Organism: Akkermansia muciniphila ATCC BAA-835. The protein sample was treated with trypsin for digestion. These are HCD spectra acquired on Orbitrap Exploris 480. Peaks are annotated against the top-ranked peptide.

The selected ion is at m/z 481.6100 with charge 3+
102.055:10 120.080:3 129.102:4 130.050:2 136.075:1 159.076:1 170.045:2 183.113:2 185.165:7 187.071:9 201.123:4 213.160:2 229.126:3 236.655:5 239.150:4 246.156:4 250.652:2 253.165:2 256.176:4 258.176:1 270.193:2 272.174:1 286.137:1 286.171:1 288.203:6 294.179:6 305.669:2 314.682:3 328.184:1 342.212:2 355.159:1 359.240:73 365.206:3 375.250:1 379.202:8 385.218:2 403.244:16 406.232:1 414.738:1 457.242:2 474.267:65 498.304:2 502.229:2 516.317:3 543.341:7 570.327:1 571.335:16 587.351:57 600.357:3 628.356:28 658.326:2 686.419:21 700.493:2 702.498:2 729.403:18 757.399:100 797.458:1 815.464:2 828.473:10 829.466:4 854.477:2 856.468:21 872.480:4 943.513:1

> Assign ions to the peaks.
y2 +RA 246.156, y3 +I 359.240, y4 +D 474.267, y5 +I 587.351, y5(2+) 294.179, y6 +V 686.419, y7 +E 815.464, y8 +G 872.480, y9 +A 943.513, b2 +VR 256.176, b3 +F 403.244, b4(2+) +P 250.652, b5 +A 571.335, b5(2+) 286.171, b6 +G 628.356, b6(2+) 314.682, b7 +E 757.399, b7(2+) 379.202, b8 +V 856.468, y3-NH3 342.212, y4-NH3 457.242, y5-NH3 570.327, y7-H2O 797.458, y8-H2O 854.477, b2-NH3 239.150, b2-NH3(2+) 120.080, a3 375.250, a5 543.341, a6 600.357, a7 729.403, a8 828.473, internal GE-CO 159.076, internal VI-CO 185.165, internal GE 187.071, internal VI 213.160, internal IR 270.193, internal GEV 286.137, internal VID 328.184, internal PAGE 355.159, internal DIR 385.218, internal IDIR 498.304, immonium E 102.055

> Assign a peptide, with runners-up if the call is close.
VRFPAGEVIDIRA
Estimated confidence: confident

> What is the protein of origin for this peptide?
Nitroreductase (Amuc_2137, B2UPR8), residues 203 to 215.

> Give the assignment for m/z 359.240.
The annotation at m/z 359.240 is y3, which stands for the last 3 residues (IRA), charge 1+.

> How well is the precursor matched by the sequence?
The error is +2.8 ppm relative to the theoretical m/z of 481.6087.

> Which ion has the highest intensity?
The peak at m/z 757.399 is assigned to b7, which represents the first 7 residues (VRFPAGE), charge 1+.